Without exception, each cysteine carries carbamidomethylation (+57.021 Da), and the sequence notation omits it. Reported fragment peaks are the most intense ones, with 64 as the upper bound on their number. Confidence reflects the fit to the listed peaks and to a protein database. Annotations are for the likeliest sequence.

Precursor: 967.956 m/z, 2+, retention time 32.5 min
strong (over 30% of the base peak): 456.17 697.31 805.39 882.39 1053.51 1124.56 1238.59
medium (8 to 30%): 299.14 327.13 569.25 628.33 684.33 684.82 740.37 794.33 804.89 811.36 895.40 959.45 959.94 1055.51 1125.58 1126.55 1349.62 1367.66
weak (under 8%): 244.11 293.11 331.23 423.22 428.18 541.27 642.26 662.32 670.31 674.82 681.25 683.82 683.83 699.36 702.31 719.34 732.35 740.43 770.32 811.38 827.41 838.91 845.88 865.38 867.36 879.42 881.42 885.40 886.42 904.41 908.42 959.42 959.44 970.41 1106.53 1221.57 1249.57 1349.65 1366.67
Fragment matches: 331.23 y3 +LAK | 628.33 y5 +CH | 699.36 y6 +A | 827.41 y7 +Q | 1053.51 y9 +PE | 1124.56 y10 +A | 1238.59 y11 +N | 1366.67 y12 +Q | 683.83 y12(2+) | 740.37 y13(2+) +I | 804.89 y14(2+) +E | 886.42 y15(2+) +Y | 327.13 b2 +YY | 456.17 b3 +E | 569.25 b4 +I | 697.31 b5 +Q | 811.36 b6 +N | 882.39 b7 +A | 1106.53 y10-H2O | 1221.57 y11-NH3 | 1349.62 y12-NH3 | 674.82 y12-H2O(2+) | 794.33 b6-NH3 | 865.38 b7-NH3 | 299.14 a2 | 428.18 a3 | 541.27 a4 | 959.44 precursor-NH3(2+) | 293.11 internal YE | 684.33 y12(2+) 13C
Peptide matches:
#1 YYEIQNAPEQACHLAK: 99%
Matched intensity: 67%
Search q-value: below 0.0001
Taxon: Homo sapiens
Specificity: one end was not made by the enzyme

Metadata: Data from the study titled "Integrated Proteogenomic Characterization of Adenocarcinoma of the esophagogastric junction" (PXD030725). The sample is from Homo sapiens. The sample: material: esophagogastric junction tissue. Protein cleavage by trypsin. Spectra from autoflex.